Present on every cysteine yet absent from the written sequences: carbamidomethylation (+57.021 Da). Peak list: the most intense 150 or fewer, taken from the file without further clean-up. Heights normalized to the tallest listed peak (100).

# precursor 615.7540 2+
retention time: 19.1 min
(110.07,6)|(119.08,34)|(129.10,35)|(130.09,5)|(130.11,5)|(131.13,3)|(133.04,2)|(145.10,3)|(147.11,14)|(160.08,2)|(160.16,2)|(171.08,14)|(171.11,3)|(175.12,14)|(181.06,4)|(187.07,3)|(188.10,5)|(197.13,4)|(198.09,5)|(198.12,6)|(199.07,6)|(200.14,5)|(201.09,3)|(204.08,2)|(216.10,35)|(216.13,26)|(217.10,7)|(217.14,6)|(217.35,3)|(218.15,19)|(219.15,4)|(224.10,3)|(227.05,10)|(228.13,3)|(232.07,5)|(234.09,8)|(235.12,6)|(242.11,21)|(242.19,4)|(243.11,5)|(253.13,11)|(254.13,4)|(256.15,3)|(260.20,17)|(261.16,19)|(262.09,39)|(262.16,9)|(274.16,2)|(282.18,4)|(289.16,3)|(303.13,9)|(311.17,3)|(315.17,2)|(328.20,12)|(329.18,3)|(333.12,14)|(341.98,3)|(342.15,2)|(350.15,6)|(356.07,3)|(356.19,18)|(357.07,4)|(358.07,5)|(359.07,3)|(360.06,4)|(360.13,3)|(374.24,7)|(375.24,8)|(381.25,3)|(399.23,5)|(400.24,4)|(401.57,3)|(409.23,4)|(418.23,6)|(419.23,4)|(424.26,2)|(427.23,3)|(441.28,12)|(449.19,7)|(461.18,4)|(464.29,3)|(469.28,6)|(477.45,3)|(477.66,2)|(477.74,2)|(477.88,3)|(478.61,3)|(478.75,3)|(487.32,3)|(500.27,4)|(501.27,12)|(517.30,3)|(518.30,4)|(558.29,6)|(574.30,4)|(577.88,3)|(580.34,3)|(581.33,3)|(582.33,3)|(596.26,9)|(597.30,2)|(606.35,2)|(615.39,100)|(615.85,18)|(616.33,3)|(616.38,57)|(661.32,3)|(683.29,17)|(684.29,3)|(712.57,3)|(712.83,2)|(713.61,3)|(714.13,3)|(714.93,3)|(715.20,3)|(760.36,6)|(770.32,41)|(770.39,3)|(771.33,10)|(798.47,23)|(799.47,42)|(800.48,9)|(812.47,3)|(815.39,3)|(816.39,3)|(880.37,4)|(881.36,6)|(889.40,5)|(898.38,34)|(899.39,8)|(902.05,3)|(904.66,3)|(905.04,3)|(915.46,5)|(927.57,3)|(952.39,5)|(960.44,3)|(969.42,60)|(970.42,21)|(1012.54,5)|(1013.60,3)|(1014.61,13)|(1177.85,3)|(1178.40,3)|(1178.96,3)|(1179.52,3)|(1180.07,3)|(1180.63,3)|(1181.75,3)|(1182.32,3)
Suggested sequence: TCAQSSFCNR, 99%
Mods: only the fixed ones; Error: +1.4 ppm; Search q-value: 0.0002; Protein's organism: Phaffia rhodozyma; Measured neutral mass: 1229.493 Da; Residues whose order the peaks leave open: T1-C2
Identified fragments: 133.04 imm(C(cam)) | 175.12 y1 | 234.09 a2 | 262.09 b2 | 289.16 y2 | 333.12 b3 | 342.15 y5 2+ | 360.13 int CAQ | 449.19 y3 | 461.18 b4 | 596.26 y4 | 683.29 y5 | 684.29 y5 iso1 | 770.32 y6 | 771.33 y6 iso1 | 880.37 y7-H2O | 881.36 y7-NH3 | 898.38 y7 | 899.39 y7 iso1 | 952.39 y8-NH3 | 969.42 y8 | 970.42 y8 iso1
Further peaks fit a co-eluting peptide: SQSKPAIVAEAK (2+, m/z 614.85): 147.11 y1 | 216.10 b2 | 218.15 y2 | 303.13 b3 | 418.23 y4 | 517.30 y5 | 798.47 y8 | 1013.60 y10

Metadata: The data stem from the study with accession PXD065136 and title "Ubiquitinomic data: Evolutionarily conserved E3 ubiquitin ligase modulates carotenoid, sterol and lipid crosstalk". The biological material was derived from Phaffia rhodozyma. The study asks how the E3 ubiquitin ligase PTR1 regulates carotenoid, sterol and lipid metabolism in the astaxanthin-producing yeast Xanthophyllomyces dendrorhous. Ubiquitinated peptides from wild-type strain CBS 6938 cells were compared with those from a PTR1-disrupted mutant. Conditions of this sample: strain: CBS 6938; genotype: wild type; material: cells; time: 12 h culture; extract: K-ε-GG ubiquitin remnant peptide enrichment. Digested with trypsin. Instrument and fragmentation method: Q Exactive HF-X, HCD.